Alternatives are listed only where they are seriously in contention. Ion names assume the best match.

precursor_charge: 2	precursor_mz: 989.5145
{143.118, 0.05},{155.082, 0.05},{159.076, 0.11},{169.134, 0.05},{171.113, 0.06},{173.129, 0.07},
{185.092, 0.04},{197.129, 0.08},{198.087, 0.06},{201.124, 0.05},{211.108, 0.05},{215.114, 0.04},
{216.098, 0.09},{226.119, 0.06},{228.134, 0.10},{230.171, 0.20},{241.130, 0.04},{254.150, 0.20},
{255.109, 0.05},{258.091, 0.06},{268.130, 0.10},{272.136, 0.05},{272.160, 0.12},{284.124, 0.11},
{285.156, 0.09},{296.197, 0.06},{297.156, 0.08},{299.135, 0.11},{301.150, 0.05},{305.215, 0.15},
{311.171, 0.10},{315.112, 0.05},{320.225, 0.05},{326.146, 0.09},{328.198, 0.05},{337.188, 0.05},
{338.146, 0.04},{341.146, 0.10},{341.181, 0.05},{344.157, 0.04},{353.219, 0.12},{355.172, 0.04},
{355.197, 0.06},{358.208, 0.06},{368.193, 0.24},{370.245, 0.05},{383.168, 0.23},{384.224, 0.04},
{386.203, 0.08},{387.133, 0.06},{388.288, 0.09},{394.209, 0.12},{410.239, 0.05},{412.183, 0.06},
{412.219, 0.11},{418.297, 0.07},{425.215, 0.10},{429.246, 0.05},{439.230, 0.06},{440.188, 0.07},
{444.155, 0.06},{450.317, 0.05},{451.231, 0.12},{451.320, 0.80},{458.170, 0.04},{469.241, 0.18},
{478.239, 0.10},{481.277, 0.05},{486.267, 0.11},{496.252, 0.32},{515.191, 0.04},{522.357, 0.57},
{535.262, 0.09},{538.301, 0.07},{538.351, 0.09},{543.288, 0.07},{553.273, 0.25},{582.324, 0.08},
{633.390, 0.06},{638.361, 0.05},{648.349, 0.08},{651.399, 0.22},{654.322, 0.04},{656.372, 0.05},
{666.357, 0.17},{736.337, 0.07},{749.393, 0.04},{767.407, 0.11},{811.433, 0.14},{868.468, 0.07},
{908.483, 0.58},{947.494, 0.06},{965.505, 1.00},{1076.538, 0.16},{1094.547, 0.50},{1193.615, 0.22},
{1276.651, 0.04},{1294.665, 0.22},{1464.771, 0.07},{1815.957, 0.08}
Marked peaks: 143.118: GL-CO internal, 155.082: GP internal, 159.076: GT internal, 171.113: GL internal, 173.129: TV-CO internal, 198.087: GTG-H2O internal, 201.124: TV internal, 216.098: GTG internal, 228.134: GGL internal, 254.150: GLT-H2O internal, 258.091: PC[+57.0215] internal, 272.160: GLT internal, 284.124: EGP internal, 285.156: GGLG internal, 305.215: intact tag, 315.112: GPC[+57.0215] internal, 326.146: b5-H2O, 344.157: b5, 383.168: b6-H2O, 387.133: PC[+57.0215]E internal, 444.155: EGPC[+57.0215] internal, 451.320: y1, 458.170: PC[+57.0215]EA internal, 496.252: b7-H2O, 522.357: y2, 553.273: b8-H2O, 633.390: y3-H2O, 651.399: y3, 666.357: b9-H2O, 767.407: b10-H2O, 811.433: y4, 908.483: y5, 947.494: y6-H2O, 965.505: y6, 1076.538: y7-H2O, 1094.547: y7, 1193.615: y8, 1276.651: y9-H2O, 1294.665: y9, 1464.771: y11
Ranked matches:
  GAGTGGLGLTVEGPC[+57.0215]EAK[+304.2071]	almost certain, 99%
Theoretical neutral mass: 1977.0162 Da
Explained intensity: 62%
Bonds covered: 11 of 17
Residues whose order the peaks leave open: G1-G5, G6-L7, G8-L9

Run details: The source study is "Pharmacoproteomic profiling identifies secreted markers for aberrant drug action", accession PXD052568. The analysed material came from Homo sapiens. Secretome or cell samples prepared by SP3 with trypsin/LysC digestion, TMT or TMTpro labelling, and high-pH reversed-phase fractionation. Nano-LC C18 (50 cm) separation, data-dependent HCD on Q Exactive or Orbitrap Fusion Lumos. Recorded for this sample: strain: HepaRG. The peptides result from digestion with trypsin.